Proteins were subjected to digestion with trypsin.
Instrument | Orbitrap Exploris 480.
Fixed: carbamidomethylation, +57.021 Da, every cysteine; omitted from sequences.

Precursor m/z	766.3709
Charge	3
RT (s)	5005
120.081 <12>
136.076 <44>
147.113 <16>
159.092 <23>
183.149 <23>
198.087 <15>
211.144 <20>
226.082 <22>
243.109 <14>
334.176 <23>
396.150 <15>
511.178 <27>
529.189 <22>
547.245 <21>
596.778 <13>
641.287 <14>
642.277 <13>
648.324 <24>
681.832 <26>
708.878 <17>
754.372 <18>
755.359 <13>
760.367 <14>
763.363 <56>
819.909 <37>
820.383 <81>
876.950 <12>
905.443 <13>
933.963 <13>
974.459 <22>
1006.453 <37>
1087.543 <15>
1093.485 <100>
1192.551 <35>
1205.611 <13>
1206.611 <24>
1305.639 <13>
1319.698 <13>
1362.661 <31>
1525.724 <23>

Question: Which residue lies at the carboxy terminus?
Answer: That is lysine (K).

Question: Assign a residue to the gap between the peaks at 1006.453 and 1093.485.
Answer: A gap of 87.032 fits serine (S), residue mass 87.032.

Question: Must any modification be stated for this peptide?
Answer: None.

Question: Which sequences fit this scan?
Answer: {"QNSTDIIYGLVSWGDQCGRK": 0.99}

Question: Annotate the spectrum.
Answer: 147.113 = y1, 648.324 = y5, 1006.453 = y8, 1093.485 = y9, 547.245 = y9^2+, 1192.551 = y10, 596.778 = y10^2+, 1305.639 = y11, 1362.661 = y12, 681.832 = y12^2+, 1525.724 = y13, 819.909 = y14^2+, 933.963 = y16^2+, 243.109 = b2, 226.082 = b2-NH3, 529.189 = b5-NH3, 641.287 = b6-H2O, 642.277 = b6-NH3, 754.372 = b7-H2O, 755.359 = b7-NH3, 974.459 = b9-H2O, 1087.543 = b10-H2O, 760.367 = parent-H2O^3+, 334.176 = IYG internal, 136.076 = immonium Y, 159.092 = immonium W

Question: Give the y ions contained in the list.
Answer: y1, y5, y8, y9, y10, y11, y12, y13, y14 and y16.